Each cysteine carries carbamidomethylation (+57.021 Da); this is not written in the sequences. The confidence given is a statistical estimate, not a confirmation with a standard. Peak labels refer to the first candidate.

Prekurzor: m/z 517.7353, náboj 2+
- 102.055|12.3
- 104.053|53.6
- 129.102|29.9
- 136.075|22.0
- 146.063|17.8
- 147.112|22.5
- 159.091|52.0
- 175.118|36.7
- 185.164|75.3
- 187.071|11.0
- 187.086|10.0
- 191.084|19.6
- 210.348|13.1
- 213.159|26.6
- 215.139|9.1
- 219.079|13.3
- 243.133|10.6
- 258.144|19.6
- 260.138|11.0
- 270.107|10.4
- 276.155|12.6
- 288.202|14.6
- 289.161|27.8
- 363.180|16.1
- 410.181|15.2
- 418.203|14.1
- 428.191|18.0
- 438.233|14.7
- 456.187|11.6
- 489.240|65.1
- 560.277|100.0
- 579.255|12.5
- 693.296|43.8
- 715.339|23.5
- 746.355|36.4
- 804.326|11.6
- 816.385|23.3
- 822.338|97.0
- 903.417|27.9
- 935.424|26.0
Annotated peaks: 104.05 (M immonium), 129.10 (y1-H2O), 136.08 (Y immonium), 147.11 (y1), 191.08 (a2), 219.08 (b2), 258.14 (y2-NH3), 438.23 (y3), 715.34 (y6), 816.39 (y7), 903.42 (y8)
Best candidate: MSTGGYYQK
ID confidence: 99%
Modified residues: none | Chemical formula: C45H67N11O15S | Precursor error: +2.1 ppm | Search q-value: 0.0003 | Source protein: (S)-3-amino-2-methylpropionate transaminase (LOC116302375, A0A6P8IM98) | Order taken from the database: G4-Y6, Y7-Q8
Probable second peptide in the scan: VLENSEGMR [z=2] - 175.12 (y1), 213.16 (b2), 363.18 (y3), 579.26 (y5), 693.30 (y6), 822.34 (y7), 935.42 (y8)

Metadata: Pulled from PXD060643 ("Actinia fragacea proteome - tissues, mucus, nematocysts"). Source species: Actinia fragacea. Recorded for this sample: material: nematocysts; extract: SDT buffer protein extract, trypsin digest. Cleaved with trypsin. These spectra were measured on Q Exactive HF.